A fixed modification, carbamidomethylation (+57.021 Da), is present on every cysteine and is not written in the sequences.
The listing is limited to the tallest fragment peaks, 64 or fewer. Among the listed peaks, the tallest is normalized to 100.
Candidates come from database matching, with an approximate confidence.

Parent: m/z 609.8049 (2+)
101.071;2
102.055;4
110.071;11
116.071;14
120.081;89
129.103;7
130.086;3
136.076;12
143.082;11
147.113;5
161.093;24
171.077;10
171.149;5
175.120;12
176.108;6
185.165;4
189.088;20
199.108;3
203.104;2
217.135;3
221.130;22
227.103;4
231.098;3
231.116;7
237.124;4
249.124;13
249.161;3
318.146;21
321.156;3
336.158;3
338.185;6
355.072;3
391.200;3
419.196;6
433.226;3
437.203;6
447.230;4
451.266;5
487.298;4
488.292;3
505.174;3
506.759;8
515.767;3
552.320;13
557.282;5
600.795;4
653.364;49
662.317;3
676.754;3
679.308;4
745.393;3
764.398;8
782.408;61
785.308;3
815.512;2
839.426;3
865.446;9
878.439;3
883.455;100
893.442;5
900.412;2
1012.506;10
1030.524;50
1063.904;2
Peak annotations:
mz,ion
175.12,y1 +R
338.19,y2 +Y
451.27,y3 +L
552.32,y4 +T
653.36,y5 +T
782.41,y6 +E
883.46,y7 +T
1030.52,y8 +F
515.77,y8(2+)
189.09,b2 +ST
336.16,b3 +F
437.20,b4 +T
321.16,y2-NH3
764.40,y6-H2O
865.45,y7-H2O
433.23,y7-H2O(2+)
1012.51,y8-H2O
506.76,y8-H2O(2+)
557.28,y9-H2O(2+)
171.08,b2-H2O
318.15,b3-H2O
419.20,b4-H2O
161.09,a2
600.80,parent-H2O(2+)
203.10,int. TT
221.13,int. TF-CO
231.10,int. TE
231.12,int. TF-H2O
249.12,int. TF
102.06,immonium E
120.08,immonium F
136.08,immonium Y
Candidate peptides:
1. STFTETTLYR, 0.99
PTMs: none; Chemical formula: C54H83N13O19; Mass error: +2.0 ppm; Residues whose order the peaks leave open: S1-T2

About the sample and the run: Sample organism: Homo sapiens. Fragmented by HCD.